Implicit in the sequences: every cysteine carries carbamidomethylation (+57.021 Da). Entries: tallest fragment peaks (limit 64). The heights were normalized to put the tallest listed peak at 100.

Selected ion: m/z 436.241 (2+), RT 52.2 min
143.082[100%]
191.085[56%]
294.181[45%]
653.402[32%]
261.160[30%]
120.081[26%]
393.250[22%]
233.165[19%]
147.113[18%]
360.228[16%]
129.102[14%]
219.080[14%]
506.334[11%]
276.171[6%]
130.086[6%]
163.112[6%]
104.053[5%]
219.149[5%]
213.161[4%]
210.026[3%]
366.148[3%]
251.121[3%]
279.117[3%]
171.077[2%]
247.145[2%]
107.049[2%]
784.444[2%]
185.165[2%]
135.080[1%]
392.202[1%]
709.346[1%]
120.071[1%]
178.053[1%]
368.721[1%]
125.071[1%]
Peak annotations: 147.113: y1, 294.181: y2, 393.250: y3, 506.334: y4, 653.402: y5, 784.444: y6, 219.080: b2, 366.148: b3, 129.102: y1-H2O, 130.086: y1-NH3, 276.171: y2-H2O, 191.085: a2, 185.165: IV-CO internal, 213.161: IV internal, 219.149: VF-CO internal, 233.165: FI-CO internal, 247.145: VF internal, 251.121: MF-CO internal, 261.160: FI internal, 279.117: MF internal, 360.228: FIV internal, 392.202: MFI internal, 104.053: M immonium, 120.081: F immonium
Likeliest peptide: SMFIVFK (0.99)
PTMs: none | Formula: C43H66N8O9S | Bonds covered: 6 of 6 | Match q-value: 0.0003

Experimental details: Digest: trypsin. Instrument used: Q Exactive. Fragmentation used: HCD.